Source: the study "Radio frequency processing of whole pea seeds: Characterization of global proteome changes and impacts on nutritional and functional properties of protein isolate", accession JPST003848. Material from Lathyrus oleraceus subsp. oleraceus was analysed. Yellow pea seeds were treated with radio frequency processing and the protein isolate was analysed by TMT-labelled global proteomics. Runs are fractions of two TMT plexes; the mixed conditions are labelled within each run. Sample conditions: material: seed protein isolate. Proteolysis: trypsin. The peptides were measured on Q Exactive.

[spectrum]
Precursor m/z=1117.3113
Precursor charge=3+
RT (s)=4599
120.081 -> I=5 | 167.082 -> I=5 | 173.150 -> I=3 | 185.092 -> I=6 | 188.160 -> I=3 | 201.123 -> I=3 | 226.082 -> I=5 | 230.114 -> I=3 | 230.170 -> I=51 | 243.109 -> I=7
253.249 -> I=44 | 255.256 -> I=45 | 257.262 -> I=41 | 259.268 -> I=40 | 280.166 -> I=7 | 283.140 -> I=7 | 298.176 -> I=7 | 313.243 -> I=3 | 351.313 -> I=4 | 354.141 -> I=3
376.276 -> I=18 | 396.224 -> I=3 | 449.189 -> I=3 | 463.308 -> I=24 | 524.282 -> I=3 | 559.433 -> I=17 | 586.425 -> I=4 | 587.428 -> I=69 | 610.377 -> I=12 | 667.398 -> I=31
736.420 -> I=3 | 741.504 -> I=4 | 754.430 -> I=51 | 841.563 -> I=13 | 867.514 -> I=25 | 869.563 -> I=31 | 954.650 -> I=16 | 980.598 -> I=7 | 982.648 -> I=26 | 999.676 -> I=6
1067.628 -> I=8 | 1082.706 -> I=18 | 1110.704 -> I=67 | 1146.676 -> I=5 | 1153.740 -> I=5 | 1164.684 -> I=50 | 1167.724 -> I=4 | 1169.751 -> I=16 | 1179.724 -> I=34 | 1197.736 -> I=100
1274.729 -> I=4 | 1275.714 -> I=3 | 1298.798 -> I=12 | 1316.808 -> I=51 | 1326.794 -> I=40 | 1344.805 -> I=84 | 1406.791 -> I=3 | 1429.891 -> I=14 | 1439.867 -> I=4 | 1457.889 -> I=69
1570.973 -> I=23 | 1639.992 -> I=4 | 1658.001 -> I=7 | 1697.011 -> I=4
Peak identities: 120.081 -> imm F, 167.082 -> PS-H2O internal, 185.092 -> PS internal, 201.123 -> LS internal, 230.114 -> TQ internal, 230.170 -> intact tag, 243.109 -> QN internal, 280.166 -> PSL-H2O internal, 283.140 -> PGQ internal, 298.176 -> PSL internal, 376.276 -> y1, 396.224 -> PGQL internal, 463.308 -> y2, 524.282 -> PGQLQ internal, 559.433 -> a1, 587.428 -> b1, 610.377 -> y3, 667.398 -> y4, 736.420 -> y5-H2O, 741.504 -> b3, 754.430 -> y5, 841.563 -> a4, 867.514 -> y6, 869.563 -> b4, 954.650 -> a5, 980.598 -> y7, 982.648 -> b5, 1067.628 -> y8, 1082.706 -> a6, 1110.704 -> b6, 1146.676 -> y9-H2O, 1164.684 -> y9, 1179.724 -> b7-H2O, 1197.736 -> b7, 1274.729 -> y10-H2O, 1275.714 -> y10-NH3, 1316.808 -> a8, 1326.794 -> b8-H2O, 1344.805 -> b8, 1406.791 -> y11, 1429.891 -> a9, 1439.867 -> b9-H2O, 1457.889 -> b9, 1570.973 -> b10, 1639.992 -> b11-H2O, 1658.001 -> b11, 1697.011 -> b12-H2O
Best candidate: [TMT6plex]-K[TMT6plex]PGQLQSFLLSGTQNQPSLLSGFSK[TMT6plex] (high)
Molecular formula: C143[13C]12H252N35[15N]3O43; Calculated monoisotopic mass: 3348.9014 Da; Share of listed intensity explained: 81%; Cleavages seen: 20 of 24; Neutral mass: 3348.912 Da; Termini: one end was not made by the enzyme; Stretches of unproven order: P2-G3, G12-Q14, N15-Q16